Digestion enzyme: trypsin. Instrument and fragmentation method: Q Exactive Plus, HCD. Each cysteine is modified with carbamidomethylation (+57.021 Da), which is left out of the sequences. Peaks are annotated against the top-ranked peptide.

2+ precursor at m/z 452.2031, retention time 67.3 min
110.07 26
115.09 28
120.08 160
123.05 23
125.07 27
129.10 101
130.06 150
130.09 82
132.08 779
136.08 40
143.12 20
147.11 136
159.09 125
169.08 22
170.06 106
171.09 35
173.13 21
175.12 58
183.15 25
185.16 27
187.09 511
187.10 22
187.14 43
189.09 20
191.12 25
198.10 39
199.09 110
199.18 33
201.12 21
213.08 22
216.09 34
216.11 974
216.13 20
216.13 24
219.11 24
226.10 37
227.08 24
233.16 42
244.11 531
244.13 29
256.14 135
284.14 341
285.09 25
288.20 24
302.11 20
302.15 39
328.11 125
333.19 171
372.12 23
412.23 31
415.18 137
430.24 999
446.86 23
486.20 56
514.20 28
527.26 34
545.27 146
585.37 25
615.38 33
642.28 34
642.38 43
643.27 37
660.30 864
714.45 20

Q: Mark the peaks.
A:
- y1 +K, 147.11
- y2 +W, 333.19
- y3 +P, 430.24
- y4 +D, 545.27
- y5 +D, 660.30
- b2 +GW, 244.11
- y1-H2O, 129.10
- y1-NH3, 130.09
- y3-H2O, 412.23
- y4-H2O, 527.26
- y5-H2O, 642.28
- y5-NH3, 643.27
- y6-NH3++, 415.18
- b2-H2O, 226.10
- a2, 216.11
- int(DP), 213.08
- int(PW-CO), 256.14
- int(PW), 284.14
- int(WD), 302.11
- int(DDP), 328.11
- imm W, 159.09

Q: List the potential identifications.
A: GWDDPWK - 0.99

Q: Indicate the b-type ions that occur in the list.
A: b2.

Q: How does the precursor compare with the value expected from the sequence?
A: -0.7 ppm, based on a calculated m/z of 452.2034.

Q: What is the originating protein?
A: AB hydrolase-1 domain-containing protein (AXG93_3309s1140, A0A176W4F1), residues 383 to 389 (shared; other genes: 1).